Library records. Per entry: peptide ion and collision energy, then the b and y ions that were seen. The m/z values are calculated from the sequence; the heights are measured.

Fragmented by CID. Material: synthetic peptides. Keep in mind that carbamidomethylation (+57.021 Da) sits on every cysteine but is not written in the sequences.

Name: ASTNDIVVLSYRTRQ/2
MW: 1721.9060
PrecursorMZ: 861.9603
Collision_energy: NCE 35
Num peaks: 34
260.124 1 b3
303.178 1 y2
374.167 1 b4
404.225 3 y3
462.257 1 y7++
489.194 4 b5
511.791 2 y8++
560.326 1 y4
561.325 5 y9++
602.278 4 b6
617.867 100 y10++
660.351 1 b12++
675.380 7 y11++
701.346 4 b7
723.390 3 y5
732.402 5 y12++
782.926 7 y13++
788.926 36 b14++
800.415 4 b8
810.422 5 y6
826.442 4 y14++
913.499 2 b9
923.506 4 y7
1000.531 1 b10
1022.574 4 y8
1121.643 4 y9
1163.594 1 b11
1234.727 1 y10
1319.695 4 b12
1349.754 1 y11
1420.743 1 b13
1463.797 1 y12
1576.844 1 b14
1651.876 1 y14

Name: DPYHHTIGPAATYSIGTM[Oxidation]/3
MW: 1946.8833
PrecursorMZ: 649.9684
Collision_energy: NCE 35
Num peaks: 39
213.087 1 b2
257.108 2 b4++
267.101 5 y2
324.122 13 y3
376.150 5 b3
376.162 5 b6++
432.704 13 b7++
437.206 8 y4
461.214 6 b8++
509.741 4 b9++
513.209 5 b4
524.238 9 y5
545.259 17 b10++
580.778 39 b11++
631.302 38 b12++
650.268 1 b5
687.302 8 y6
712.833 11 b13++
718.348 4 y14++
751.316 3 b6
756.349 32 b14++
786.877 7 y15++
788.349 17 y7
812.891 75 b15++
841.402 36 b16++
859.387 19 y8
864.400 14 b7
868.409 5 y16++
891.926 100 b17++
921.421 7 b8
930.424 1 y9
1018.474 2 b9
1027.476 1 y10
1084.498 1 y11
1089.511 1 b10
1160.548 1 b11
1197.582 1 y12
1261.596 1 b12
1298.630 1 y13

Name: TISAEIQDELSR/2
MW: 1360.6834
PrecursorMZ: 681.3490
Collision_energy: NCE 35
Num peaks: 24
215.139 11 b2
262.151 13 y2
302.171 5 b3
373.208 3 b4
374.185 1 y6++
375.235 9 y3
495.249 2 y8++
502.251 13 b5
504.278 10 y4
530.767 1 y9++
574.283 52 y10++
615.335 13 b6
619.305 38 y5
630.825 4 y11++
743.393 9 b7
747.363 50 y6
858.420 7 b8
860.447 47 y7
987.463 5 b9
989.490 27 y8
1060.527 16 y9
1100.547 7 b10
1147.559 100 y10
1187.579 4 b11

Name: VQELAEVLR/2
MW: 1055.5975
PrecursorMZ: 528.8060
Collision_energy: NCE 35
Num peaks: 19
175.119 2 y1
228.134 29 b2
288.203 6 y2
294.179 1 y5++
350.721 1 y6++
357.177 15 b3
387.271 7 y3
415.243 1 y7++
470.261 18 b4
479.272 11 y8++
516.314 15 y4
541.298 4 b5
587.351 28 y5
670.341 4 b6
700.435 25 y6
769.409 3 b7
829.478 100 y7
882.493 4 b8
957.536 1 y8

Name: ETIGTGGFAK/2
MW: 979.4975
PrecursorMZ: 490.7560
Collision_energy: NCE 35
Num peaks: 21
147.113 3 y1
218.150 5 y2
231.098 6 b2
240.134 1 y5++
319.169 1 y7++
344.182 3 b3
365.218 3 y3
375.711 36 y8++
401.203 1 b4
422.240 9 y4
426.235 2 y9++
479.261 100 y5
502.251 1 b5
559.272 1 b6
580.309 16 y6
616.294 1 b7
637.330 63 y7
750.414 19 y8
763.362 1 b8
834.399 1 b9
851.462 2 y9

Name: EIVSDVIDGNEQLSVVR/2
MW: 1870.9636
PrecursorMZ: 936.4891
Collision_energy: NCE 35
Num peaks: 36
274.187 5 y2
342.202 2 b3
373.256 13 y3
429.234 2 b4
460.288 38 y4
501.272 1 y9++
544.261 9 b5
573.372 20 y5
615.328 5 y11++
643.330 27 b6
664.862 1 y12++
701.430 18 y6
722.376 1 y13++
756.414 25 b7
765.892 7 y14++
815.426 17 y15++
830.473 15 y7
871.441 39 b8
871.968 39 y16++
928.462 2 b9
944.516 9 y8
1001.537 61 y9
1042.505 6 b10
1116.564 100 y10
1171.548 10 b11
1229.648 71 y11
1299.606 8 b12
1328.717 13 y12
1412.690 21 b13
1443.744 7 y13
1499.722 10 b14
1530.776 12 y14
1598.791 7 b15
1629.844 1 y15
1697.859 12 b16
1742.928 1 y16

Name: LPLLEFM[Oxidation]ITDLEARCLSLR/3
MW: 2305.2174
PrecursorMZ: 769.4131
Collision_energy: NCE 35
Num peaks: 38
288.203 1 y2
324.228 14 b3
375.235 1 y3
437.312 6 b4
438.248 9 y7++
488.319 1 y4
559.311 22 y9++
566.355 8 b5
616.824 8 y10++
648.350 5 y5
667.348 15 y11++
713.423 6 b6
723.890 12 y12++
797.408 18 y13++
804.451 1 y6
829.945 1 b14++
860.459 3 b7
870.942 67 y14++
875.488 4 y7
909.960 2 b15++
935.464 100 y15++
966.502 2 b16++
973.543 2 b8
992.006 55 y16++
1004.531 1 y8
1010.018 1 b17++
1048.548 76 y17++
1066.560 3 b18++
1074.590 1 b9
1097.074 7 y18++
1117.615 3 y9
1189.617 6 b10
1232.642 1 y10
1302.701 1 b11
1333.689 1 y11
1431.744 1 b12
1593.809 1 y13
1658.882 1 b14

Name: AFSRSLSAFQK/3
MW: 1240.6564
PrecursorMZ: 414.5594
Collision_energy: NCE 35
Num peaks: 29
138.089 1 y2++
147.113 2 y1
219.113 12 b2
231.627 1 b4++
247.142 1 y4++
275.143 2 b5++
275.171 2 y2
290.658 7 y5++
306.145 1 b3
331.685 11 b6++
347.200 1 y6++
375.201 3 b7++
390.716 5 y7++
422.240 6 y3
462.246 1 b4
468.767 2 y8++
484.253 1 b9++
493.277 7 y4
512.283 100 y9++
549.278 2 b5
580.309 17 y5
585.817 20 y10++
662.362 3 b6
693.393 1 y6
749.394 1 b7
780.425 1 y7
820.431 1 b8
936.526 1 y8
967.500 1 b9

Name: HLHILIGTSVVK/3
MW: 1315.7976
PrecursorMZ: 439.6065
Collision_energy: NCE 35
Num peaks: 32
147.113 3 y1
173.128 1 y3++
194.608 1 b3++
216.644 1 y4++
246.181 2 y2
251.150 23 b2
267.168 1 y5++
295.679 1 y6++
307.692 92 b5++
345.250 1 y3
352.221 23 y7++
364.234 49 b6++
388.209 25 b3
392.745 16 b7++
408.763 12 y8++
432.282 4 y4
443.269 1 b8++
465.305 6 y9++
486.785 2 b9++
501.293 74 b4
533.329 11 y5
536.319 2 b10++
585.853 2 b11++
590.351 96 y6
590.377 96 y11++
614.377 50 b5
703.435 100 y7
727.461 2 b6
784.483 1 b7
816.519 9 y8
885.531 1 b8
929.603 1 y9

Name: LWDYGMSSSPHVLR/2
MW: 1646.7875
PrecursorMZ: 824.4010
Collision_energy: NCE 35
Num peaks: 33
288.203 11 y2
300.171 11 b2
387.271 9 y3
398.227 1 y7++
415.198 31 b3
441.743 4 y8++
507.263 3 y9++
524.330 7 y4
535.774 7 y10++
578.261 8 b4
617.306 31 y11++
621.383 86 y5
631.269 2 b11++
635.282 9 b5
674.819 50 y12++
708.415 46 y6
737.345 3 b13++
766.323 28 b6
767.859 22 y13++
795.447 69 y7
853.355 12 b7
882.479 100 y8
940.387 11 b8
1013.520 36 y9
1027.419 15 b9
1070.541 80 y10
1124.472 3 b10
1233.604 38 y11
1261.531 9 b11
1348.631 45 y12
1360.599 26 b12
1473.683 15 b13
1534.711 1 y13

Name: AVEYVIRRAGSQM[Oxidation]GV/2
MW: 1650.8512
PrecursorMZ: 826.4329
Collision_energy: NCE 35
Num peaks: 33
300.155 4 b3
322.143 6 y3
411.200 1 y8++
416.240 1 b7++
450.202 3 y4
463.219 17 b4
489.251 2 y9++
494.290 6 b8++
529.809 6 b9++
537.234 5 y5
558.320 13 b10++
562.287 18 b5
594.255 5 y6
595.327 13 y11++
665.292 8 y7
665.865 29 b12++
675.371 10 b6
676.859 100 y12++
739.383 15 b13++
741.380 9 y13++
767.893 24 b14++
821.393 1 y8
831.472 12 b7
977.495 2 y9
987.573 18 b8
1058.611 4 b9
1090.579 2 y10
1115.632 2 b10
1189.647 1 y11
1202.664 1 b11
1330.723 1 b12
1481.753 1 y13
1580.821 1 y14

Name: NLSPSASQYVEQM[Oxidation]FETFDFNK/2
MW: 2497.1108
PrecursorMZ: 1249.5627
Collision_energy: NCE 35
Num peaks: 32
408.224 5 y3
499.251 2 b5
523.251 17 y4
570.288 3 b6
657.320 2 b7
661.790 1 y10++
670.320 14 y5
771.367 32 y6
785.379 6 b8
857.377 1 y13++
900.410 15 y7
948.442 6 b9
964.922 1 y15++
1000.441 1 y16++
1043.957 4 y17++
1047.478 43 y8
1047.510 43 b10
1135.999 100 y19++
1176.553 12 b11
1194.514 22 y9
1304.612 13 b12
1322.572 13 y10
1451.615 55 y11
1451.647 55 b13
1550.683 25 y12
1598.716 9 b14
1713.746 23 y13
1727.758 17 b15
1828.806 7 b16
1841.805 4 y14
1928.837 15 y15
1975.874 8 b17